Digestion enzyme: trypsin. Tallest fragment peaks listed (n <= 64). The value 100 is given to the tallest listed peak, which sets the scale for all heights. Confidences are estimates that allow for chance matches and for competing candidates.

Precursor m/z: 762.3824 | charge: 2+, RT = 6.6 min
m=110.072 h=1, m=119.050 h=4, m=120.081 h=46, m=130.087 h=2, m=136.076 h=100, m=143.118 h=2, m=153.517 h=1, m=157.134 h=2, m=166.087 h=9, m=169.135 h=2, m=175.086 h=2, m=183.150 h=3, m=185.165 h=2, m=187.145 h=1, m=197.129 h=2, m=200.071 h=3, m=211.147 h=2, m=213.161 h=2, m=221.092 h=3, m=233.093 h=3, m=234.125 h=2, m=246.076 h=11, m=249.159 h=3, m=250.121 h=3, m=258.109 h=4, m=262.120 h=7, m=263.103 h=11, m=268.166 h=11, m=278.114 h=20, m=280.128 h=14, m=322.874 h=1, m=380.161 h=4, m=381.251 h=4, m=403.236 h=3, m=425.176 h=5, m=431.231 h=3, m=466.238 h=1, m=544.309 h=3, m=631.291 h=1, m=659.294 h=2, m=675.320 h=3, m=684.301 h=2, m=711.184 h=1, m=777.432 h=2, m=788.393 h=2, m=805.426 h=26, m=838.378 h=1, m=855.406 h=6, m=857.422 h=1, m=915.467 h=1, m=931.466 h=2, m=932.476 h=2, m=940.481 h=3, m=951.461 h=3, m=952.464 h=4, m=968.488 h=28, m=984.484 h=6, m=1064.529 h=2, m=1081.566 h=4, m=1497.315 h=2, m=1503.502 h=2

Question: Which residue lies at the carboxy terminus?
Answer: It is phenylalanine (F).

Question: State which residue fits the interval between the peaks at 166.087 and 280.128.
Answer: Gap of 114.041 observed, consistent with residue mass 114.043 for asparagine (N).

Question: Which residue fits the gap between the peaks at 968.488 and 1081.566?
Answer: The interval measures 113.078 and matches leucine or isoleucine (L/I), residue mass 113.084.

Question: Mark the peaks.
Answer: {"166.087": "y1 +F", "280.128": "y2 +N", "211.147": "b2 +LP", "381.251": "b4 +VA", "544.309": "b5 +Y", "805.426": "b7 +FN", "968.488": "b8 +Y", "1081.566": "b9 +I", "262.120": "y2-18", "263.103": "y2-17", "788.393": "b7-17", "951.461": "b8-17", "1064.529": "b9-17", "183.150": "a2", "777.432": "a7", "169.135": "internal-PV-28", "197.129": "internal-PV", "250.121": "internal-NY-28", "268.166": "internal-PVA", "278.114": "internal-NY", "431.231": "internal-PVAY", "120.081": "immonium F", "136.076": "immonium Y", "952.464": "b8-17 iso1"}

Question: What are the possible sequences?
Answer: LPVAYFNYIYNF
ID confidence: confident

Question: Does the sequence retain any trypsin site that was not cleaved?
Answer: Zero.

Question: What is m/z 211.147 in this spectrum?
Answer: The m/z 211.147 peak is b2, meaning the first 2 residues (LP), charge 1+.